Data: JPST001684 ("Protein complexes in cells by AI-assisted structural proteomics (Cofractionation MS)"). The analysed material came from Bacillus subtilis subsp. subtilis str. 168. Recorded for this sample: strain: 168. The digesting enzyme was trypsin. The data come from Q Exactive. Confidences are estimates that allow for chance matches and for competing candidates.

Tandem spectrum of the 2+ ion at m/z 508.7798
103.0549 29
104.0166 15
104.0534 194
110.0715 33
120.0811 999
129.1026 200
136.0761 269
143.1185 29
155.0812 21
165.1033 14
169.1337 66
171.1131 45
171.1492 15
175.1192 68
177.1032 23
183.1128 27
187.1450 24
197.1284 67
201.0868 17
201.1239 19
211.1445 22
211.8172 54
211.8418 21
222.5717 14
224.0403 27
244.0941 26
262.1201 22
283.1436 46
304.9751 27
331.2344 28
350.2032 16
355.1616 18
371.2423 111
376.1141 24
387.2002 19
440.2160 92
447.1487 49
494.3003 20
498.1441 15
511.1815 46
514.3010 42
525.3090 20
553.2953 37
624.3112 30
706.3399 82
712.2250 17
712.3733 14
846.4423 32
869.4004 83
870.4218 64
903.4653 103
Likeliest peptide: LGFNAE(me)PVR
Probability: 60%
Observed mass: 1015.545 Da
Interpreted peaks: 120.0811 is immonium F, 143.1185 is a2, 169.1337 is int(PV-CO), 171.1131 is b2, 175.1192 is y1, 197.1284 is int(PV), 262.1201 is int(FN), 371.2423 is y3, 514.3010 is y4, 846.4423 is y7, 903.4653 is y8